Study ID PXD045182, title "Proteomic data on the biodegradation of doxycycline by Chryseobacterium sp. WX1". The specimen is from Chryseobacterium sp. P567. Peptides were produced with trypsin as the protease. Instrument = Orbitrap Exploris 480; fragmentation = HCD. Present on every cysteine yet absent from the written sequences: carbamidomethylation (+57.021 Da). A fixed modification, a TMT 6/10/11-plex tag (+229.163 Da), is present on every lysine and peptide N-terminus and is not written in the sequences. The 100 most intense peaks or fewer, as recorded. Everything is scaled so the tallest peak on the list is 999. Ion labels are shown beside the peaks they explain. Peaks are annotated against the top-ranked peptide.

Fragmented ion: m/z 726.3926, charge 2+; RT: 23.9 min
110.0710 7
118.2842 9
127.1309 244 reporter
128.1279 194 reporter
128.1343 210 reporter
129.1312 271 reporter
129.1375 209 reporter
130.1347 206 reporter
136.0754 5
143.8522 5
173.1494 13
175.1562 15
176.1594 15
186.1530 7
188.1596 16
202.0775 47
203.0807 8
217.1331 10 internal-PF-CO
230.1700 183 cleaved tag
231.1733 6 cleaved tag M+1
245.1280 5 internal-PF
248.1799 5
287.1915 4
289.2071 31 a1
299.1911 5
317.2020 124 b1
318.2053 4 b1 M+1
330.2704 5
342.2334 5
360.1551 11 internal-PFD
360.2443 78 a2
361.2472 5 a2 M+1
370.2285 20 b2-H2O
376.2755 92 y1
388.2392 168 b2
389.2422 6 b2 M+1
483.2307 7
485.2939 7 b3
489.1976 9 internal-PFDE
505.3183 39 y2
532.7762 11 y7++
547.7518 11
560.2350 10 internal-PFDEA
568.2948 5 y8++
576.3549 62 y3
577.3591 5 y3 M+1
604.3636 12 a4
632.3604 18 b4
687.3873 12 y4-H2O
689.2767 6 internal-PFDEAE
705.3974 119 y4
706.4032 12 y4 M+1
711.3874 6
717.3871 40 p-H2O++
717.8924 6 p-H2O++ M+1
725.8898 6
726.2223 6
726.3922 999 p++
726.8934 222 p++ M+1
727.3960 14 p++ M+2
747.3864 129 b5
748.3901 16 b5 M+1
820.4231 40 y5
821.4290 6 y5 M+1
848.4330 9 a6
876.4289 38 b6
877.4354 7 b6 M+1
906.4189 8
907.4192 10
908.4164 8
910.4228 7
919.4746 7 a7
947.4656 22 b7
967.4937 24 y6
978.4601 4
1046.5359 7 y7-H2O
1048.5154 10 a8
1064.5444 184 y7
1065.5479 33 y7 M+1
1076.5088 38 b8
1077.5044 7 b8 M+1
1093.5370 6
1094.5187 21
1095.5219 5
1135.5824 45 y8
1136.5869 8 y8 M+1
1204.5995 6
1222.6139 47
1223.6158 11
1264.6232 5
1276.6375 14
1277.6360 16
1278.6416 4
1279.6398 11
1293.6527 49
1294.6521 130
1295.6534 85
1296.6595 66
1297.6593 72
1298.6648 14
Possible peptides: {"SAPFDEAEK": "99%"}
Modifications: only the fixed ones; Formula: C59[13C]8H104N12[15N]2O21; Calculated monoisotopic mass: 1450.7710 Da; Bond coverage: 8 of 8; Protein: succinate dehydrogenase (EU348_02085, A0A411DI48); Location: 504-512; Measured neutral mass: 1450.771 Da; Stretches of unproven order: none